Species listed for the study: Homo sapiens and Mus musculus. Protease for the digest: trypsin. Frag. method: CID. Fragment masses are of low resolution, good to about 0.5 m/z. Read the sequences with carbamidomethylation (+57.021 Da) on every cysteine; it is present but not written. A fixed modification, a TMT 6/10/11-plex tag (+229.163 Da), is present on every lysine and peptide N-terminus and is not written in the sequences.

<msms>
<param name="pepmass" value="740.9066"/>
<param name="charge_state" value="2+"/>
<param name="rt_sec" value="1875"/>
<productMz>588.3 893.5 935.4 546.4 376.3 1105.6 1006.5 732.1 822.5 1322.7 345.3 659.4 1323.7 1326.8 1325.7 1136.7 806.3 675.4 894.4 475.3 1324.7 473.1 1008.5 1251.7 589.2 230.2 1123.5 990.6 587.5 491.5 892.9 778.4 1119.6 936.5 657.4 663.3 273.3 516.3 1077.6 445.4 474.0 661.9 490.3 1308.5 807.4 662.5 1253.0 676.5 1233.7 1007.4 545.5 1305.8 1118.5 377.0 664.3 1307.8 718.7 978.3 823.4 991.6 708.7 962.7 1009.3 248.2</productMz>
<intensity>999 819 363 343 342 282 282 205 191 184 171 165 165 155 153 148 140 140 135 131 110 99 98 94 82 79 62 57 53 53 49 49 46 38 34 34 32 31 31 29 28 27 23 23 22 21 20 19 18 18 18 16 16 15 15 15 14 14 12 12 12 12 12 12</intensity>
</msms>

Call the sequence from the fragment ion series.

The neutral mass of the precursor (m/z 740.9066, 2+) is 1479.799 Da.

The y ions, taken from the C-terminus, build up from water plus a proton (19.018):
y1 376.3: +357.3 = K(+229.16)
y2 475.3: +99.0 = V
y3 546.4: +71.1 = A
y4 675.4: +129.0 = E
y5 822.5: +147.1 = F
y6 893.5: +71.0 = A
y7 1008.5: +115.0 = D
y8 1136.7: +128.2 = Q
From the end of the y ladder to the whole peptide (MH+): 344.1 = D with the terminal +229.16

The b ions, taken from the N-terminus, build up from a proton (1.007):
b1 345.3: +344.3 = D with the terminal +229.16
b2 473.1: +127.8 = Q
b3 588.3: +115.2 = D
b4 659.4: +71.1 = A
b5 806.3: +146.9 = F
b6 935.4: +129.1 = E
b7 1006.5: +71.1 = A
b8 1105.6: +99.1 = V
Remaining mass between the last b ion and MH+ - H2O: 357.2 = K(+229.16)

Peptide match DQDAFEAVK; calc. mass 1479.798 Da.

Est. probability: 99%
Peak annotations: 376.3 y1, 475.3 y2, 546.4 y3, 675.4 y4, 822.5 y5, 893.5 y6, 1008.5 y7, 1136.7 y8, 345.3 b1, 473.1 b2, 588.3 b3, 659.4 b4, 806.3 b5, 935.4 b6, 1006.5 b7, 1105.6 b8, 657.4 y4-H2O, 990.6 y7-H2O, 1119.6 y8-NH3, 445.4 a2, 778.4 a5, 1077.6 a8, 732.1 precursor-H2O^2, 474.0 b2 isotope, 589.2 b3 isotope, 676.5 y4 isotope, 807.4 b5 isotope, 823.4 y5 isotope, 894.4 y6 isotope, 936.5 b6 isotope, 1007.4 b7 isotope, 1009.3 y7 isotope